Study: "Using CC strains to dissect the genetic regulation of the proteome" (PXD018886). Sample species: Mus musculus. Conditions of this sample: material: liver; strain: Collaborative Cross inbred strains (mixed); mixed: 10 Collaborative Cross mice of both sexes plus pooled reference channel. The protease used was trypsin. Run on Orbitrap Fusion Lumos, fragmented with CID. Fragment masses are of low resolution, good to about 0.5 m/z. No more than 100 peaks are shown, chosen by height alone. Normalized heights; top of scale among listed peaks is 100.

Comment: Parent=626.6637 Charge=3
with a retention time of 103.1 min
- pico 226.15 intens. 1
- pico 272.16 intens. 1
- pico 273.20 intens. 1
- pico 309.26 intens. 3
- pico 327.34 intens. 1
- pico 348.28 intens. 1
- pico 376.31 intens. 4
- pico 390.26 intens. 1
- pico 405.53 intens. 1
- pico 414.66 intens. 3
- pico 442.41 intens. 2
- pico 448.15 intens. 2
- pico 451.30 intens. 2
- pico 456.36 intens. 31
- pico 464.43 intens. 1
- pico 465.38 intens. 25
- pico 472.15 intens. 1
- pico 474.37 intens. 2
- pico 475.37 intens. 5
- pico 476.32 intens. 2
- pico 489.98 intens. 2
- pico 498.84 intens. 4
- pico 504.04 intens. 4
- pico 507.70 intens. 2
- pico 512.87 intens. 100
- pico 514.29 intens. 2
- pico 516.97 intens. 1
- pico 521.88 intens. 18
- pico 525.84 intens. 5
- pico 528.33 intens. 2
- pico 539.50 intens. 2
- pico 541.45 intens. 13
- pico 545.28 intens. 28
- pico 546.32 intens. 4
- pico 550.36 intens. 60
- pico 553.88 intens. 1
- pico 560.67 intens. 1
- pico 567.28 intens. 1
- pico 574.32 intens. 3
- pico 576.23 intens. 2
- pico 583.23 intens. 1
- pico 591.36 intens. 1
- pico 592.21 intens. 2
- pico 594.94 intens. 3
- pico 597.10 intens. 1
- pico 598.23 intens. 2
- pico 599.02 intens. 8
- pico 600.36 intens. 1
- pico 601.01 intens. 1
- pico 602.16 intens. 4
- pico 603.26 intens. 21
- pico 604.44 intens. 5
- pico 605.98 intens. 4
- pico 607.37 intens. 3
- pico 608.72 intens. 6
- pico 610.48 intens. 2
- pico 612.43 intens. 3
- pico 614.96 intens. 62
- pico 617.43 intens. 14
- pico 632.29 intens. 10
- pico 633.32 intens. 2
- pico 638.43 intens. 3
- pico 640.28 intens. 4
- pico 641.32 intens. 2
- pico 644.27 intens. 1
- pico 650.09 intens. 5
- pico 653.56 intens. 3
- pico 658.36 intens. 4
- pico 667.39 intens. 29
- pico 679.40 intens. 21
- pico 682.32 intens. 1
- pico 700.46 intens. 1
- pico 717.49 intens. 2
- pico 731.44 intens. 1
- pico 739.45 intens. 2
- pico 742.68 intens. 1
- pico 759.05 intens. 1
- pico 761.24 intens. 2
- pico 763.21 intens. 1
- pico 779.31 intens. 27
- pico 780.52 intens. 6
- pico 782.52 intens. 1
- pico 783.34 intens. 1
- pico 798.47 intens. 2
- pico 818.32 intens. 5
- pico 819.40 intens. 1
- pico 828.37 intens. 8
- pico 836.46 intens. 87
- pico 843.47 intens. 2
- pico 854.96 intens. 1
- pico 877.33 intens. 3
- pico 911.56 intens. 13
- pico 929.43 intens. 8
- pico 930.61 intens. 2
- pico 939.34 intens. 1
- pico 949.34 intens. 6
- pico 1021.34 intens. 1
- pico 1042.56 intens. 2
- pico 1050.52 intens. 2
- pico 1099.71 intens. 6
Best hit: [TMT6plex]-PFEPQTLGFSPSWR
Est. probability: 0.99
Formula: C86[13C]4H129N20[15N]O23
Error: +1.0 ppm
Intensity explained: 75%
Bonds covered: 7 of 13
From protein: Selenide, water dikinase 2 (Sephs2, P97364)
Location: 40-53
Species: Mus musculus
Precursor neutral mass: 1876.969 Da
Stretches of unproven order: P1-E3, P4-Q5, P11-R14
Labelled peaks: 545.28 = y4; 632.29 = y5; 779.31 = y6; 836.46 = y7; 949.34 = y8; 475.37 = y8^2+; 1050.52 = y9; 525.84 = y9^2+; 638.43 = y11^2+; 603.26 = b3; 828.37 = b5; 929.43 = b6; 465.38 = b6^2+; 521.88 = b7^2+; 550.36 = b8^2+; 667.39 = b10^2+; 818.32 = y7-H2O; 911.56 = b6-H2O; 512.87 = b7-H2O^2+; 541.45 = b8-H2O^2+; 614.96 = b9-H2O^2+; 658.36 = b10-H2O^2+; 456.36 = b2-H2O or b6-H2O^2+; 546.32 = y4 13C; 604.44 = b3 13C; 633.32 = y5 13C; 819.40 = y7-H2O 13C; 930.61 = b6 13C